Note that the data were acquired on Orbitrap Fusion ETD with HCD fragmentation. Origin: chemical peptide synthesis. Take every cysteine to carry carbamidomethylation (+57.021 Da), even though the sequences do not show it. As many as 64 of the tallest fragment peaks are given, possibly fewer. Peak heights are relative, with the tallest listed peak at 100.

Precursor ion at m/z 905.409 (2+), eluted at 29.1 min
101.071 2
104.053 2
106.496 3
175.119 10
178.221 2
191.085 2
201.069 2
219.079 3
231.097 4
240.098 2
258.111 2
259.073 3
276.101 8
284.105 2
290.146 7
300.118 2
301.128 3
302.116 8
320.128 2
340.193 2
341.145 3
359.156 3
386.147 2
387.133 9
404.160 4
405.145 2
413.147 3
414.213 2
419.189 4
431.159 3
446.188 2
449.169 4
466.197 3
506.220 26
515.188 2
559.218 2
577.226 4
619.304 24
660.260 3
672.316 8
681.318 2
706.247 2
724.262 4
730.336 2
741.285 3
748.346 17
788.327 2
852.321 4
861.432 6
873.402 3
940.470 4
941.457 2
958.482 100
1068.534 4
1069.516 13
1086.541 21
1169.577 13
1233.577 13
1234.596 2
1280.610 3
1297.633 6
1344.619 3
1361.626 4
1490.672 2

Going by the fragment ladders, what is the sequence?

In neutral form, the 2+ precursor at m/z 905.409 has a mass of 1808.803 Da.

y fragments, read from the C-terminus, starting with one water and one proton (19.018):
y1 175.119: +156.101 = R
y2 290.146: +115.027 = D
y3 419.189: +129.043 = E
y4 506.220: +87.031 = S
y5 619.304: +113.084 = L/I
y6 748.346: +129.042 = E
y7 861.432: +113.086 = L/I
y8 958.482: +97.050 = P
y9 1086.541: +128.059 = Q
y10 1233.577: +147.036 = M(+15.99)
y11 1361.626: +128.049 = Q
y12 1490.672: +129.046 = E
Final y -> MH+: 319.14 = an unresolved gap

b series read N-terminus first; origin at a proton (1.007):
b2 219.079: +218.072 = maybe A + M(+15.99), or M + S; order not shown
b3 320.128: +101.049 = T
b4 449.169: +129.041 = E
b5 577.226: +128.057 = Q
b6 724.262: +147.036 = M(+15.99)
b7 852.321: +128.059 = Q

The steps fix <gap 218.072>TEQM(+15.99)QPLELSEDR, where a mass stands for residues that they leave open. I and L are not distinguished.

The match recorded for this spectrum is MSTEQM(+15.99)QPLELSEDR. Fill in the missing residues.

MS weighs 218.073, for the gap of 218.072.
Total: 1808.792 Da calculated, 1808.803 Da from the precursor.

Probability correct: 90%
Fragment assignments: 101.071 imm Q, 104.053 imm M, 175.119 y1, 191.085 a2, 201.069 b2-H2O, 219.079 b2, 231.097 int TE, 240.098 int EQ-H2O, 258.111 int EQ, 276.101 int QM(+15.99), 290.146 y2, 302.116 b3-H2O, 320.128 b3, 341.145 int TEQ-H2O, 359.156 int TEQ, 387.133 int EQM(+15.99)-H2O, 404.160 int QM(+15.99)Q, 405.145 int EQM(+15.99), 419.189 y3, 431.159 b4-H2O, 446.188 int STEQ, 449.169 b4, 506.220 y4, 559.218 b5-H2O, 577.226 b5, 619.304 y5, 660.260 b6-CH4SO, 672.316 y11-H2O^2+, 681.318 y11^2+, 706.247 b6-H2O, 724.262 b6, 730.336 y6-H2O, 748.346 y6, 788.327 b7-CH4SO, 852.321 b7, 861.432 y7, 873.402 prec-CH4SO^2+, 940.470 y8-H2O, 941.457 y8-NH3, 958.482 y8, 1068.534 y9-H2O, 1069.516 y9-NH3, 1086.541 y9, 1169.577 y10-CH4SO, 1233.577 y10, 1234.596 y10 isotope, 1297.633 y11-CH4SO, 1344.619 y11-NH3, 1361.626 y11, 1490.672 y12